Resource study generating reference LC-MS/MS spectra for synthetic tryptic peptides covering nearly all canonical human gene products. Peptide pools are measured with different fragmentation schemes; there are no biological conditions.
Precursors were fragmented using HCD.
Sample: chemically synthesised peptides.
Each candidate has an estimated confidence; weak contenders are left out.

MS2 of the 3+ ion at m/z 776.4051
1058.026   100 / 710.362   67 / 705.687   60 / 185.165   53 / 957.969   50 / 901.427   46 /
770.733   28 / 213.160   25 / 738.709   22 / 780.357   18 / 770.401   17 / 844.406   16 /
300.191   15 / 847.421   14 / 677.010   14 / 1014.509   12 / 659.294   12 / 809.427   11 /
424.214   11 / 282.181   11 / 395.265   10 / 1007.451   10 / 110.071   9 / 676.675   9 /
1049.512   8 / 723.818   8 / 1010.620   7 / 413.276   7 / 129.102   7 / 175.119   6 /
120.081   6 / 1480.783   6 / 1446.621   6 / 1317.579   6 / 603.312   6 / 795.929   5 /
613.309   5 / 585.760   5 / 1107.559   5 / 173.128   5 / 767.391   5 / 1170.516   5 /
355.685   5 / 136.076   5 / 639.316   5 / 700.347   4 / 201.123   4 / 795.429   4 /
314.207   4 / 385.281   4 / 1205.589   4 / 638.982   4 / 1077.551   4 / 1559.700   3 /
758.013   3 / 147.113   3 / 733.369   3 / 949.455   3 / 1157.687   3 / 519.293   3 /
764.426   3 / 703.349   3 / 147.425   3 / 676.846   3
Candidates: {"LVSILNKLEFYC(cam)HPYFQR": 0.99}
Modified residues: carbamidomethylation on C12; Calculated monoisotopic mass: 2326.1932 Da; Cleavages seen: 15 of 17; Residues whose order the peaks leave open: Y15-Q17
Annotated peaks: 110.071: imm. H, 120.081: imm. F, 136.076: imm. Y, 173.128: internal SI-CO, 175.119: y1, 185.165: a2, 201.123: internal SI, 213.160: b2, 282.181: b3-H2O, 300.191: b3, 314.207: internal SIL, 355.685: y5²⁺, 385.281: a4, 395.265: b4-H2O, 413.276: b4, 424.214: y6²⁺, 585.760: y8²⁺, 613.309: y4, 659.294: y9²⁺, 676.675: y15³⁺, 677.010: y15³⁺ 13C, 705.687: y16³⁺, 710.362: y5, 723.818: y10²⁺, 738.709: y17³⁺, 770.401: prec-H2O³⁺, 770.733: prec-NH3³⁺, 780.357: y11²⁺, 809.427: b13²⁺, 844.406: y12²⁺, 847.421: y6, 901.427: y13²⁺, 949.455: y14-NH3²⁺, 957.969: y14²⁺, 1007.451: y7, 1010.620: b9, 1014.509: y15²⁺, 1049.512: y16-NH3²⁺, 1058.026: y16²⁺, 1107.559: y17²⁺, 1157.687: b10, 1170.516: y8, 1317.579: y9, 1446.621: y10, 1480.783: b12, 1559.700: y11